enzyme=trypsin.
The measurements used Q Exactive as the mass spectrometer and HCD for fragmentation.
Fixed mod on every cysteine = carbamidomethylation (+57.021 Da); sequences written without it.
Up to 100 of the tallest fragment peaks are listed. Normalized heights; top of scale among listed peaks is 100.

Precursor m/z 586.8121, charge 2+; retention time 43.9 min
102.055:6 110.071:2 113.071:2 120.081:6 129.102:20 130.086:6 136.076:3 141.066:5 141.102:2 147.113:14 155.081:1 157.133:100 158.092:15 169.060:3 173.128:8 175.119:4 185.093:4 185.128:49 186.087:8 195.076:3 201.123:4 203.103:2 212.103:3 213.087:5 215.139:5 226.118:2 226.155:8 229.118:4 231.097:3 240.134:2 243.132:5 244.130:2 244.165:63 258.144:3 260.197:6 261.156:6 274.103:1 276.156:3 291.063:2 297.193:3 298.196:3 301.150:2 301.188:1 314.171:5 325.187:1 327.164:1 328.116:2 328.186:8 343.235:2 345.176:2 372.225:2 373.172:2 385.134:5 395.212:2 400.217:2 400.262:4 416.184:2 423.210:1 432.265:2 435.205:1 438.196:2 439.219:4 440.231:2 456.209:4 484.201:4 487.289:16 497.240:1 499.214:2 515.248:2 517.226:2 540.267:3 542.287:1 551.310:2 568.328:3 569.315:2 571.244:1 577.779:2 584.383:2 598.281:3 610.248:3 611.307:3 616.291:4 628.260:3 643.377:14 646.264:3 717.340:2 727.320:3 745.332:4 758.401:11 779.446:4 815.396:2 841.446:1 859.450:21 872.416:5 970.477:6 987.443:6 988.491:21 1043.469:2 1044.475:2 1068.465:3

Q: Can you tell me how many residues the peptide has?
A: 12 residues.

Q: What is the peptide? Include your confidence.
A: ALETDGVSGVPK
Match confidence: almost certain, 99%
Alternative assignments: none

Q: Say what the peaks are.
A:
m/z 147.113: y1 +K
m/z 244.165: y2 +P
m/z 343.235: y3 +V
m/z 487.289: y5 +SG
m/z 643.377: y7 +GV
m/z 758.401: y8 +D
m/z 859.450: y9 +T
m/z 988.491: y10 +E
m/z 185.128: b2 +AL
m/z 314.171: b3 +E
m/z 129.102: y1-18
m/z 130.086: y1-17
m/z 226.155: y2-18
m/z 841.446: y9-18
m/z 970.477: y10-18
m/z 542.287: y11-18^2+
m/z 157.133: a2
m/z 203.103: internal-ET-28
m/z 213.087: internal-ET-18
m/z 215.139: internal-LE-28
m/z 226.118: internal-GVS-18
m/z 231.097: internal-ET
m/z 243.132: internal-LE
m/z 244.130: internal-GVS
m/z 274.103: internal-TDG
m/z 301.150: internal-GVSG
m/z 373.172: internal-TDGV
m/z 102.055: E immonium